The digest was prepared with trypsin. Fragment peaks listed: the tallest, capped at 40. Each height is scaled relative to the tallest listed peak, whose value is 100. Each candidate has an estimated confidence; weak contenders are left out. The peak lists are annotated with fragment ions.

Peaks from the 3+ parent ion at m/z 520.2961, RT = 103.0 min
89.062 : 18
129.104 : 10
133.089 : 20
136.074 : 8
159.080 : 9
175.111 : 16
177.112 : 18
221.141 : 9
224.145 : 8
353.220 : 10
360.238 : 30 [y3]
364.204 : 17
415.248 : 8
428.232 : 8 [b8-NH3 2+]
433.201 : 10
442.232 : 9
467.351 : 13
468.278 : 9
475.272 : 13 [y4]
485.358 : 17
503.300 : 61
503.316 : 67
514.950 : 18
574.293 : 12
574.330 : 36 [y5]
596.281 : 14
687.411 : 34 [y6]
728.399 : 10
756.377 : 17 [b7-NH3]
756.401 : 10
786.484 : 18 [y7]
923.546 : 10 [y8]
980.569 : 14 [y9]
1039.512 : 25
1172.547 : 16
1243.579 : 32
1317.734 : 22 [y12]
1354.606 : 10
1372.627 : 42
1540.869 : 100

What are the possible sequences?
* QLVTHGHVLVDGKR: 0.99

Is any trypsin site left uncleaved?
1 missed: after K13.

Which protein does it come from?
Small ribosomal subunit protein uS4 (rpsD, P56011, Helicobacter pylori), residues 118 to 131.